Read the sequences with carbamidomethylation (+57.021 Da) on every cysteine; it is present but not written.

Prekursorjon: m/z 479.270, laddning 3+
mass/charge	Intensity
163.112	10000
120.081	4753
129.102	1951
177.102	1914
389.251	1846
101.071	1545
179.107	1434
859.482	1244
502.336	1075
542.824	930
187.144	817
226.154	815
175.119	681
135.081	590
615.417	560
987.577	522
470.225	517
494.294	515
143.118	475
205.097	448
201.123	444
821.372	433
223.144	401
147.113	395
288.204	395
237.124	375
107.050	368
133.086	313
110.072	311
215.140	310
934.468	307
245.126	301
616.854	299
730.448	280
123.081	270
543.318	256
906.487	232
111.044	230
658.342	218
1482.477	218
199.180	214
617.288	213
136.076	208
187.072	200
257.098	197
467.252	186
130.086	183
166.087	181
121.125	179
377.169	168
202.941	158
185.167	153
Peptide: GFFPKEDLLTLR, 99%
Mods: none
Intensity explained: 40%
Backbone bonds with an ion: 10 of 11
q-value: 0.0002
Protein's organism: Anaerostipes caccae
Measured neutral mass: 1434.788 Da
Identified fragments: 120.081 (immonium F), 175.119 (y(1)+), 177.102 (a(2)+), 205.097 (b(2)+), 288.204 (y(2)+), 389.251 (y(3)+), 470.225 (internal PKED), 494.294 (y(8)++), 502.336 (y(4)+), 542.824 (y(9)++), 615.417 (y(5)+), 730.448 (y(6)+), 821.372 (b(7)+), 859.482 (y(7)+), 934.468 (b(8)+), 987.577 (y(8)+)

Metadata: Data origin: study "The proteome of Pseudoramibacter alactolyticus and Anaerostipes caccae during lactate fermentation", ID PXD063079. The study's record names Anaerostipes caccae and Pseudoramibacter alactolyticus. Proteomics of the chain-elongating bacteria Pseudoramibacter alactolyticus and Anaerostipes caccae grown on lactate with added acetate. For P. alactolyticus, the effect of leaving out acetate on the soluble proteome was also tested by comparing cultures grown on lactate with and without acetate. Digestion of the proteins employed trypsin. Fragmentation by HCD; spectra measured on Q Exactive.